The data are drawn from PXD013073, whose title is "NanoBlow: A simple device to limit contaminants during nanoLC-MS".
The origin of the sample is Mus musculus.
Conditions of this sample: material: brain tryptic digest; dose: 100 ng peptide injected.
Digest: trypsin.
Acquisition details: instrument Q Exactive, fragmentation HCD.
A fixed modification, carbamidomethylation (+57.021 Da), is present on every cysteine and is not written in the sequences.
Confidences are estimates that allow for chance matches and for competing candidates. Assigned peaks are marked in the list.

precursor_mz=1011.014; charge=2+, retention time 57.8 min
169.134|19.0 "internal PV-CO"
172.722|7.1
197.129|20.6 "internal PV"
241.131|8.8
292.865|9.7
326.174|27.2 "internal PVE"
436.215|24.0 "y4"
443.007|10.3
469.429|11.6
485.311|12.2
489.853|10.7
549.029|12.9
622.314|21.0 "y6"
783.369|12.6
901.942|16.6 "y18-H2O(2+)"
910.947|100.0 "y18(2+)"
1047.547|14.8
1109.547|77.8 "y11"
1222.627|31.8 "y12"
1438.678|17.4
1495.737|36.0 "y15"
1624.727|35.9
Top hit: VTPVEGSEIGSETLSVSSSR
Assignment confidence: fairly confident
Molecular formula: C83H141N23O35
Calculated monoisotopic mass: 2019.9960 Da
Intensity explained: 70%
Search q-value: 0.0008
Protein match: Phospholipid phosphatase-related protein type 4 (Plppr4, Q7TME0)
Neutral mass: 2020.013 Da